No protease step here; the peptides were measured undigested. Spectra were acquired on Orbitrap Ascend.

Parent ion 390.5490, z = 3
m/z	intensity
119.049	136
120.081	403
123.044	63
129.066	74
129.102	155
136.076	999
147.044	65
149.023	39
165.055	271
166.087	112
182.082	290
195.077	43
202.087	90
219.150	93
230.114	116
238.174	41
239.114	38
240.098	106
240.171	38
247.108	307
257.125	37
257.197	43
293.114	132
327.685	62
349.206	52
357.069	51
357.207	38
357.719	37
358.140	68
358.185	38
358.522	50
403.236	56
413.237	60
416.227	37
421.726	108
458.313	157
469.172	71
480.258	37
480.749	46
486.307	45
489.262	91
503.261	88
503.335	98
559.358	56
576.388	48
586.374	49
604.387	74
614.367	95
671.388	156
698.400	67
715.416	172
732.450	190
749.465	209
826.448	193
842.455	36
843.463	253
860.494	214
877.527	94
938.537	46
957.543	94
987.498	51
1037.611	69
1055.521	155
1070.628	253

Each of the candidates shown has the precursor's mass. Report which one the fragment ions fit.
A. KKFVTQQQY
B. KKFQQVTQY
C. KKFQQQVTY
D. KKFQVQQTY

KKFVTQQQY (A). Matched b and y ion counts: 6 for A, 4 for B, 3 for C and 3 for D.

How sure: almost certain, 99%
Interpreted peaks:
- 182.08: y1
- 257.20: b2
- 129.10: b2(2+)
- 503.34: b4
- 604.39: b5
- 860.49: b7
- 293.11: y2-NH3
- 240.17: b2-NH3
- 486.31: b4-NH3
- 586.37: b5-H2O
- 715.42: b6-NH3
- 357.72: b6-H2O(2+)
- 576.39: a5
- 230.11: internal TQ
- 257.13: internal QQ
- 120.08: Imm-F
- 136.08: Imm-Y